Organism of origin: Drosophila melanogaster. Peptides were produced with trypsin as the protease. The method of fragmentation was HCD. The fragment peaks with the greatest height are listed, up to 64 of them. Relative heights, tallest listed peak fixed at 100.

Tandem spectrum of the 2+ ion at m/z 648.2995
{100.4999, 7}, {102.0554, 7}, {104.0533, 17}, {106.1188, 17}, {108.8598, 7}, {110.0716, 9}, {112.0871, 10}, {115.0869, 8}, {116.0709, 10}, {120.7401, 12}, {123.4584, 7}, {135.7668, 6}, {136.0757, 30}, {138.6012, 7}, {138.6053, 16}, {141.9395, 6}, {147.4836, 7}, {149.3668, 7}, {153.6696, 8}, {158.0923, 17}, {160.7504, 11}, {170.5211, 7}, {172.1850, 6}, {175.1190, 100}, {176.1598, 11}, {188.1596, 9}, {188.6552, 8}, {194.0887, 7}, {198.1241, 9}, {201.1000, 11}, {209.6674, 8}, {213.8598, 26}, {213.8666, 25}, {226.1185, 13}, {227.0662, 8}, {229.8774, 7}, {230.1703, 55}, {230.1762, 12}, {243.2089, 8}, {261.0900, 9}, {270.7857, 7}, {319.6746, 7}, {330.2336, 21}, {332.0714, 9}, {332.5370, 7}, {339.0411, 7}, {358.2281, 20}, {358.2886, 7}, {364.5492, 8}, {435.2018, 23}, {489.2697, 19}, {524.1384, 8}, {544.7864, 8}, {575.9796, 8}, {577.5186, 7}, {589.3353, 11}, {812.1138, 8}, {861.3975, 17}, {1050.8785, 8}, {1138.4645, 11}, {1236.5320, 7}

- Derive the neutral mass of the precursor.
  Take the m/z, subtract 1.00728, multiply what remains by 2, and you get 1294.584 Da.

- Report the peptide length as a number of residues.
  The peptide has 8 residues.

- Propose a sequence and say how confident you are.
  (+229.16)-QMQEDMER (prob. 85%); another sequence or form (prob. 15%)

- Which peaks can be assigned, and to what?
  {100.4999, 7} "n/a", {102.0554, 7} "Imm-E", {104.0533, 17} "Imm-M", {106.1188, 17} "n/a", {108.8598, 7} "n/a", {110.0716, 9} "n/a", {112.0871, 10} "Imm-R-NH3", {115.0869, 8} "n/a", {116.0709, 10} "n/a", {120.7401, 12} "n/a", {123.4584, 7} "n/a", {135.7668, 6} "n/a", {136.0757, 30} "n/a", {138.6012, 7} "n/a", {138.6053, 16} "n/a", {141.9395, 6} "n/a", {147.4836, 7} "n/a", {149.3668, 7} "n/a", {153.6696, 8} "n/a", {158.0923, 17} "y1-NH3", {160.7504, 11} "n/a", {170.5211, 7} "n/a", {172.1850, 6} "n/a", {175.1190, 100} "y1", {176.1598, 11} "n/a", {188.1596, 9} "n/a", {188.6552, 8} "n/a", {194.0887, 7} "n/a", {198.1241, 9} "n/a", {201.1000, 11} "n/a", {209.6674, 8} "n/a", {213.8598, 26} "n/a", {213.8666, 25} "n/a", {226.1185, 13} "n/a", {227.0662, 8} "n/a", {229.8774, 7} "n/a", {230.1703, 55} "cleaved tag", {230.1762, 12} "n/a", {243.2089, 8} "n/a", {261.0900, 9} "n/a", {270.7857, 7} "n/a", {319.6746, 7} "n/a", {330.2336, 21} "a1", {332.0714, 9} "n/a", {332.5370, 7} "n/a", {339.0411, 7} "n/a", {358.2281, 20} "b1", {358.2886, 7} "n/a", {364.5492, 8} "n/a", {435.2018, 23} "y3", {489.2697, 19} "b2", {524.1384, 8} "n/a", {544.7864, 8} "n/a", {575.9796, 8} "n/a", {577.5186, 7} "n/a", {589.3353, 11} "a3", {812.1138, 8} "n/a", {861.3975, 17} "b5", {1050.8785, 8} "n/a", {1138.4645, 11} "n/a", {1236.5320, 7} "n/a"

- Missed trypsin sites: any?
  None present.

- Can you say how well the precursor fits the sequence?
  The computed m/z is 648.2997; the error is therefore -0.3 ppm.

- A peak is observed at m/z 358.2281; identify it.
  That's b1 at m/z 358.2281, in other words the first residue (Q), charge 1+.